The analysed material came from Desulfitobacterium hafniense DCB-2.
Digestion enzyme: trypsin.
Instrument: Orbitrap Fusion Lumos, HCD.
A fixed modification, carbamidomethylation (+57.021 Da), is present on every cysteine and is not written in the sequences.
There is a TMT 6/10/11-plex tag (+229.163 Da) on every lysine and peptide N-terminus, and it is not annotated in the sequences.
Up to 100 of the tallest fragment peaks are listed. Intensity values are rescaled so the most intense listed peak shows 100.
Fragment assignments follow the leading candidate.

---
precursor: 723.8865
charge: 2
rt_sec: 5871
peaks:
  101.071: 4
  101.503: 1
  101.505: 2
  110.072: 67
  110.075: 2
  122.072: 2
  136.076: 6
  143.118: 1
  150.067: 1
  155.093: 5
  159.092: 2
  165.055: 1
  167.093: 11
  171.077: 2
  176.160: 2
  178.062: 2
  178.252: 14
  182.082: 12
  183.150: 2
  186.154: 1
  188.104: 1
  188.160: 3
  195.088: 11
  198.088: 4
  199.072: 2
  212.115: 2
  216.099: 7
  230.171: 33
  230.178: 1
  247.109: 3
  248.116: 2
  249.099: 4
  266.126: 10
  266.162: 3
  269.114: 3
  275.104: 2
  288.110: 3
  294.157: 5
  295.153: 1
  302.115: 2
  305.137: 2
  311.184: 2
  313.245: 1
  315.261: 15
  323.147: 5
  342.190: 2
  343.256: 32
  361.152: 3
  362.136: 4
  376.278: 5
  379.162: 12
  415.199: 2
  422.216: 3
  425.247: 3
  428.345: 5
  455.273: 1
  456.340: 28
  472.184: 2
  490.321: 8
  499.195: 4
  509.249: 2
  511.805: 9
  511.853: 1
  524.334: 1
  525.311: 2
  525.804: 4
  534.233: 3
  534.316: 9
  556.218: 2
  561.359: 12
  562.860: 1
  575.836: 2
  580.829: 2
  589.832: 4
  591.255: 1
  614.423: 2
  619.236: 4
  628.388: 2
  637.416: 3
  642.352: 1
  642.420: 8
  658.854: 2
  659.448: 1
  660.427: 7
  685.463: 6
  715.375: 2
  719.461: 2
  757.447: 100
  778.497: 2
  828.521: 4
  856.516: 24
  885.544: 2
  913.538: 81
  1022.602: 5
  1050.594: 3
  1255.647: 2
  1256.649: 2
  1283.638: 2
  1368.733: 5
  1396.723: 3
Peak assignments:
| m/z | ion |
|---|---|
| 182.08 | y1 |
| 269.11 | y2 |
| 534.23 | y4 |
| 591.26 | y5 |
| 343.26 | b1 |
| 456.34 | b2 |
| 642.42 | b3 |
| 757.45 | b4 |
| 856.52 | b5 |
| 913.54 | b6 |
| 1050.59 | b7 |
| 525.80 | b7^2 |
| 589.83 | b8^2 |
| 379.16 | y3-18 |
| 580.83 | b8-18^2 |
| 315.26 | a1 |
| 428.35 | a2 |
| 614.42 | a3 |
| 828.52 | a5 |
| 885.54 | a6 |
| 1022.60 | a7 |
| 715.38 | precursor-17^2 |
| 167.09 | internal GH-28 |
| 188.10 | internal QS-28 |
| 195.09 | internal GH |
| 198.09 | internal QS-18 |
| 216.10 | internal QS |
| 266.13 | internal HQ |
| 294.16 | internal VGH |
| 302.12 | internal WD |
| 323.15 | internal GHQ |
| 415.20 | internal IWD |
| 422.22 | internal VGHQ |
| 101.07 | imm Q |
| 110.07 | imm H |
| 136.08 | imm Y |
| 159.09 | imm W |
| 230.17 | cleaved tag |
Proposed sequence: IIWDVGHQSY [0.99]
Mods: only the fixed ones; Error: +5.4 ppm; Bonds covered: 9 of 9; Protein match: 1-deoxy-D-xylulose-5-phosphate synthase (dxs, B8FQ45); Location: 67-76; Species: Desulfitobacterium hafniense; Specificity: one end was not made by the enzyme; Order taken from the database: none